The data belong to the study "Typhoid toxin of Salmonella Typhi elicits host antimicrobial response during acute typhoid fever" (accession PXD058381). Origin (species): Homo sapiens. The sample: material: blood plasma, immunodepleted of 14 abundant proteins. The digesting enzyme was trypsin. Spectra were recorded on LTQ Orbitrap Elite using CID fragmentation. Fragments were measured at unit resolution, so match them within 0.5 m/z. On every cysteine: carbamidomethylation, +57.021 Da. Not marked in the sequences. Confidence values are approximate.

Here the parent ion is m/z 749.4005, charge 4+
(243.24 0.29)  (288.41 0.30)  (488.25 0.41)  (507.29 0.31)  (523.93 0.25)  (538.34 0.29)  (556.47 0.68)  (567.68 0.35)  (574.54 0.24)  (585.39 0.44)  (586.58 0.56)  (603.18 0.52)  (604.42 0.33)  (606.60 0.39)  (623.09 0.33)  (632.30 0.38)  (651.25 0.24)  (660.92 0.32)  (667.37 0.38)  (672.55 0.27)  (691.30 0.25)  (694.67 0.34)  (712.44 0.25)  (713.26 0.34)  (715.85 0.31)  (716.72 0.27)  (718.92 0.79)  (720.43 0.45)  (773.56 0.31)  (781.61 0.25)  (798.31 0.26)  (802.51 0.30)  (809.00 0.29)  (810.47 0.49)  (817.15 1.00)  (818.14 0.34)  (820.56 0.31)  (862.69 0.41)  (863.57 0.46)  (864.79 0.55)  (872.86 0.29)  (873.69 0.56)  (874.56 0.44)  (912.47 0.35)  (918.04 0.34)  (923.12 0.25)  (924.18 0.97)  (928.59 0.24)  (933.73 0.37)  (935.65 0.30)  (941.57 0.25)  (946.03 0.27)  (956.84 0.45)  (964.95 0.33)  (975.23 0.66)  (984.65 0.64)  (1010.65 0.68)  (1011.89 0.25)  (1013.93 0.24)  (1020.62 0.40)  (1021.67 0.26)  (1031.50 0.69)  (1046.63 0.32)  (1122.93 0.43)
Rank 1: LQLKHLSLLTTLSN[+0.9840]RVCSQYAAYGEK
Probability: 0.40
Could also be: LQLKHLSLLTTLSNRVCSQYAAYGEK selected as M+1 (0.25); LQLKHLSLLTTLSNRVCSQ[+0.9840]YAAYGEK (0.20)
Observed mass: 2993.573 Da
Ion assignments (top candidate): 523.93 b9 2+; 574.54 b10 2+; 820.56 b7; 933.73 b8; 975.23 y17 2+; 1031.50 y18 2+; 1046.63 b9